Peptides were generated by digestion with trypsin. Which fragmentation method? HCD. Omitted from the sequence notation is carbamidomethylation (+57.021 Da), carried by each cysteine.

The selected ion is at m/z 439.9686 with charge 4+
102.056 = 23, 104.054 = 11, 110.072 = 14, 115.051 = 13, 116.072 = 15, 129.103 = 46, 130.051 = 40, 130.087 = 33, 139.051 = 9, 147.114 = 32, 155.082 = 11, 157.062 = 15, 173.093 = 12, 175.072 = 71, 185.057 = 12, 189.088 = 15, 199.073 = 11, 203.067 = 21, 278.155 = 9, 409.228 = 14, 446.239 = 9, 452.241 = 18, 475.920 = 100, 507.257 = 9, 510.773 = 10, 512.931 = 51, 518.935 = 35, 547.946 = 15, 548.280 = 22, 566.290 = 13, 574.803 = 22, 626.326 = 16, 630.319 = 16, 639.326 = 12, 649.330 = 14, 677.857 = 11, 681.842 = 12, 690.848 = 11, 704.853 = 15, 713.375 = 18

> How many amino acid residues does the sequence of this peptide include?
14 amino acid residues.

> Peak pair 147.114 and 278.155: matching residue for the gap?
The interval measures 131.041 and matches methionine (M), residue mass 131.040.

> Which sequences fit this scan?
DSEAELQRRHEQMK, very strong

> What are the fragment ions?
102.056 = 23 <Imm-E>, 104.054 = 11 <Imm-M>, 110.072 = 14 <Imm-H>, 115.051 = 13 <n/a>, 116.072 = 15 <n/a>, 129.103 = 46 <y(1)-H2O>, 130.051 = 40 <n/a>, 130.087 = 33 <y(1)-NH3>, 139.051 = 9 <n/a>, 147.114 = 32 <y(1)>, 155.082 = 11 <n/a>, 157.062 = 15 <n/a>, 173.093 = 12 <n/a>, 175.072 = 71 <a(2)>, 185.057 = 12 <b(2)-H2O>, 189.088 = 15 <n/a>, 199.073 = 11 <n/a>, 203.067 = 21 <b(2)>, 278.155 = 9 <y(2)>, 409.228 = 14 <y(9) 3+>, 446.239 = 9 <n/a>, 452.241 = 18 <y(10) 3+>, 475.920 = 100 <y(11) 3+>, 507.257 = 9 <n/a>, 510.773 = 10 <n/a>, 512.931 = 51 <n/a>, 518.935 = 35 <y(12) 3+>, 547.946 = 15 <y(13) 3+>, 548.280 = 22 <y(8)-NH3 2+>, 566.290 = 13 <n/a>, 574.803 = 22 <n/a>, 626.326 = 16 <n/a>, 630.319 = 16 <n/a>, 639.326 = 12 <n/a>, 649.330 = 14 <n/a>, 677.857 = 11 <y(10) 2+>, 681.842 = 12 <n/a>, 690.848 = 11 <n/a>, 704.853 = 15 <n/a>, 713.375 = 18 <y(11) 2+>

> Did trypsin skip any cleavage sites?
The missed-cleavage count is 2, with no cut after R8 and R9.

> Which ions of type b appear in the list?
b2.